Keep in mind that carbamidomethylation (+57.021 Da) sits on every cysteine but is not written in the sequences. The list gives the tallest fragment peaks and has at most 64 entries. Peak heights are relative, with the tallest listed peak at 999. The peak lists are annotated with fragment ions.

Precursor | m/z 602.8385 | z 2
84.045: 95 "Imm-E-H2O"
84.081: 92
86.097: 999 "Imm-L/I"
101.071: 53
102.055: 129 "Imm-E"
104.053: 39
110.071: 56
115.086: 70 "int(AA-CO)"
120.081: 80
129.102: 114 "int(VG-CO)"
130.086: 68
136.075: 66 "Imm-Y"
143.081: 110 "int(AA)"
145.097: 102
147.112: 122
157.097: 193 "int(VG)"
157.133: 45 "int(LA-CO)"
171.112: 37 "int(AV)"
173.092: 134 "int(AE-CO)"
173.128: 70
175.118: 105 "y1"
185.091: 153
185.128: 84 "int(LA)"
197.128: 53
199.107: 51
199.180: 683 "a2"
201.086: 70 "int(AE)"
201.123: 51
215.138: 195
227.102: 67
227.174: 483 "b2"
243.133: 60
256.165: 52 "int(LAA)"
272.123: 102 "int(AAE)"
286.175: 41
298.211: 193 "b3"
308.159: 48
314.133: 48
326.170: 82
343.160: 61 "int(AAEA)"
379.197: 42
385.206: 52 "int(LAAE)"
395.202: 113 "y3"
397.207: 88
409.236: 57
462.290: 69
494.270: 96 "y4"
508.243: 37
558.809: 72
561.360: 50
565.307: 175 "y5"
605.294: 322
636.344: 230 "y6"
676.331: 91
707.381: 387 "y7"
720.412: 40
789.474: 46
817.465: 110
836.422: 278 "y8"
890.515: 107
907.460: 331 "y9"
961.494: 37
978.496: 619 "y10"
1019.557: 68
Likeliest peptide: LLAAEAAAVGYR, probability 99%
Chemical formula: C54H89N15O16
Precursor error: +1.1 ppm
Share of listed intensity explained: 69%
Backbone bonds with an ion: 9 of 11
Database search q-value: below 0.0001
Protein's organism: Sparus aurata
Measured neutral mass: 1203.662 Da

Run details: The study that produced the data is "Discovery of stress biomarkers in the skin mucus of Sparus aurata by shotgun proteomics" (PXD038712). Sample from Sparus aurata. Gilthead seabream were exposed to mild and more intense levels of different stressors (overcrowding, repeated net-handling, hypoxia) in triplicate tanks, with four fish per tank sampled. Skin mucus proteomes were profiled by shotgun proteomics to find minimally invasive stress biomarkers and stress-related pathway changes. Sample conditions: material: skin mucus; treatment: repeated net-handling. The peptides result from digestion with trypsin. The mass spectrometer used for acquisition was Q Exactive.